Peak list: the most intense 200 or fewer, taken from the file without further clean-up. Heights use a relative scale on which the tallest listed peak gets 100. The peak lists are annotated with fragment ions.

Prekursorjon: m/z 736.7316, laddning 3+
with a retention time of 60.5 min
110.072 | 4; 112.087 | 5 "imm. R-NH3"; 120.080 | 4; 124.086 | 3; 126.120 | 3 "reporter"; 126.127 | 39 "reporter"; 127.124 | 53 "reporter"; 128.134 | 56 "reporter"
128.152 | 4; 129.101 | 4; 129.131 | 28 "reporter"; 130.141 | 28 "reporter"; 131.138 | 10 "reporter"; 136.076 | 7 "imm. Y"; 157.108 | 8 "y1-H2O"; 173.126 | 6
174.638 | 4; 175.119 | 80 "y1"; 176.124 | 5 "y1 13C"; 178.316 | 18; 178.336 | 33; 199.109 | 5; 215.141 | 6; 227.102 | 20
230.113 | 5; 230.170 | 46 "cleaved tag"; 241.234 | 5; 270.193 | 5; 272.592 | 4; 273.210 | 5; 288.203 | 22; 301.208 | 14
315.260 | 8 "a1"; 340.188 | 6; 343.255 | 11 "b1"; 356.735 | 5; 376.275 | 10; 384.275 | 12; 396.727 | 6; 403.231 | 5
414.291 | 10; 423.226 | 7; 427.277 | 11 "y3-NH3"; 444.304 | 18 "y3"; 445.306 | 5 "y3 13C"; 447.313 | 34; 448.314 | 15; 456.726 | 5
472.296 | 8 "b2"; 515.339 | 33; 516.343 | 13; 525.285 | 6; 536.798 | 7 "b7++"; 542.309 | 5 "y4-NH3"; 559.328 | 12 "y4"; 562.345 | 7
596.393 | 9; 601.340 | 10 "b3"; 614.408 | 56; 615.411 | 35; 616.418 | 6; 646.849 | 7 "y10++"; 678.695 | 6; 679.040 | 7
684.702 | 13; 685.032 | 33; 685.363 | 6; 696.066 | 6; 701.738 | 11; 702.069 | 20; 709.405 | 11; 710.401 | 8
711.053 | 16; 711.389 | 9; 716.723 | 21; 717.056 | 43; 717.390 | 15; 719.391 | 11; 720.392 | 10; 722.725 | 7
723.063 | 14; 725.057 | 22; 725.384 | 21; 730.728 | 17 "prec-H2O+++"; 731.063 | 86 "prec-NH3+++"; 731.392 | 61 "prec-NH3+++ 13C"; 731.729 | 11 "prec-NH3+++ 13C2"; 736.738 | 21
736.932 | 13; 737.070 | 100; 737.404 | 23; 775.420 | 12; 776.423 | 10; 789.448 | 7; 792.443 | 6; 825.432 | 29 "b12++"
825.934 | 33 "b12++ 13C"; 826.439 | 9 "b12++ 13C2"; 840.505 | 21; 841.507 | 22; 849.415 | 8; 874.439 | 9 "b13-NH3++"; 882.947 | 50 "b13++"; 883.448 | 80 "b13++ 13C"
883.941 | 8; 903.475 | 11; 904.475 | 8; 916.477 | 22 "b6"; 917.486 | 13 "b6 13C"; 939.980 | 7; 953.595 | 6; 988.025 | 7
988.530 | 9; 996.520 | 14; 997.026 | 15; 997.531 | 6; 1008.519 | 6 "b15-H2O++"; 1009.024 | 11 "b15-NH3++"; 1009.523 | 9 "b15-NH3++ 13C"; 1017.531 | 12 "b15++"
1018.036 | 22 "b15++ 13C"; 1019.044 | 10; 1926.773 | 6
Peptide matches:
  [+229.1629]-IEESIDRVYSLDDIRR, high
Calculated mass: 2207.1749 Da
Precursor error: -0.9 ppm
Intensity explained: 46%
Bond coverage: 8 of 15
Taxon: Homo sapiens

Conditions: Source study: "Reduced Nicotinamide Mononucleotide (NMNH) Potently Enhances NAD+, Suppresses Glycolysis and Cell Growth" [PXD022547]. Source organism: Homo sapiens. The sample: material: cultured cells. The digest was prepared with trypsin. Instrument: Orbitrap Fusion Lumos, HCD.